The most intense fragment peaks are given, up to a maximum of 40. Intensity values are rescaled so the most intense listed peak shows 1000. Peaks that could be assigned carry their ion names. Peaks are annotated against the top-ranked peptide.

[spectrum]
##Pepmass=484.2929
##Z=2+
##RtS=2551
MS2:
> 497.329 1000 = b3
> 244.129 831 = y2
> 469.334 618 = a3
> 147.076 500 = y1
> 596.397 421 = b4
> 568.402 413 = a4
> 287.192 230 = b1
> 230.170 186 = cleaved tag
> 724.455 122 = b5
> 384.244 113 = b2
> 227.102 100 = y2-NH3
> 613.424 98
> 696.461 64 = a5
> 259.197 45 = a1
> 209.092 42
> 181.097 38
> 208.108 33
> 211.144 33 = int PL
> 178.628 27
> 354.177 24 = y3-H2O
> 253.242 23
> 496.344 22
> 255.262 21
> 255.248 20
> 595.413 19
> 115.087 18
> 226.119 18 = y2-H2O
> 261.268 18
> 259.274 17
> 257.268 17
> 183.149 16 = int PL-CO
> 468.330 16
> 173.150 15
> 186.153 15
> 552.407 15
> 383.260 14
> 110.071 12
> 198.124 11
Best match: [+229.1629]-GPLVQPQ, 99%
Modifications: a TMT 6/10/11-plex tag on the N-terminus
Molecular formula: C41[13C]4H75N10[15N]O12
Theoretical neutral mass: 966.5701 Da
Matched intensity: 90%
Bonds covered: 6 of 6
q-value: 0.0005
Precursor neutral mass: 966.571 Da
Cleavage: one end was not made by the enzyme
Residues the ladder does not order: none

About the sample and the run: The sample was taken from Lathyrus oleraceus subsp. oleraceus. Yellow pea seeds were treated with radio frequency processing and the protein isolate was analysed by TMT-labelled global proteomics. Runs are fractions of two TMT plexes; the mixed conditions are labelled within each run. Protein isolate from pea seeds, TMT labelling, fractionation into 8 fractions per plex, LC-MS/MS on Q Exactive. Sample details: material: seed protein isolate. Cleaved with trypsin. Instrument for these spectra: Q Exactive.